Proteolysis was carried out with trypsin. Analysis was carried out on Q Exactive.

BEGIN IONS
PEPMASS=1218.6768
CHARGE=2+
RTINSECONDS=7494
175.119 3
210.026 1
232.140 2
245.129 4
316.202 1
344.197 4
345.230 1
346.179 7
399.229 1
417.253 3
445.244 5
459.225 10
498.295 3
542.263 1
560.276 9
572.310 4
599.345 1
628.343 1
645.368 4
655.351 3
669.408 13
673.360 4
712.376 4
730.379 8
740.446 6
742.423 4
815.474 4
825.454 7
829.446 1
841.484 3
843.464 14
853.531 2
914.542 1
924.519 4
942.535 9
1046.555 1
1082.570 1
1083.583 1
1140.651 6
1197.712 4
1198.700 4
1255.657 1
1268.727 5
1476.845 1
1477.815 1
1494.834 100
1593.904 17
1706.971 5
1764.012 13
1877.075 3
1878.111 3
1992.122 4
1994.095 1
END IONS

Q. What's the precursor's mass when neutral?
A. Evaluating 2 × (m/z − 1.00728) gives 2435.339 Da.

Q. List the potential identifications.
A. TPFVDLGLVPEAGSSLLAPQVLGR, 0.99

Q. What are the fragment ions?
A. [(175.119, "y1"), (232.140, "y2"), (345.230, "y3"), (669.408, "y6"), (740.446, "y7"), (853.531, "y8"), (1197.712, "y12"), (599.345, "y12^2+"), (1268.727, "y13"), (1494.834, "y15"), (1593.904, "y16"), (1706.971, "y17"), (1764.012, "y18"), (1877.075, "y19"), (1992.122, "y20"), (346.179, "b3"), (445.244, "b4"), (560.276, "b5"), (673.360, "b6"), (730.379, "b7"), (843.464, "b8"), (942.535, "b9"), (1476.845, "y15-18"), (1477.815, "y15-17"), (542.263, "b5-18"), (655.351, "b6-18"), (712.376, "b7-18"), (825.454, "b8-18"), (924.519, "b9-18"), (417.253, "a4"), (645.368, "a6"), (815.474, "a8"), (914.542, "a9"), (245.129, "int PF"), (344.197, "int PFV"), (399.229, "int DLGL"), (459.225, "int PFVD"), (572.310, "int PFVDL")]

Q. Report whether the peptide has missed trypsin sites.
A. It has none.

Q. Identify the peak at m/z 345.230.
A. m/z 345.230 is labelled y3, which refers to the last 3 residues (LGR), charge 1+.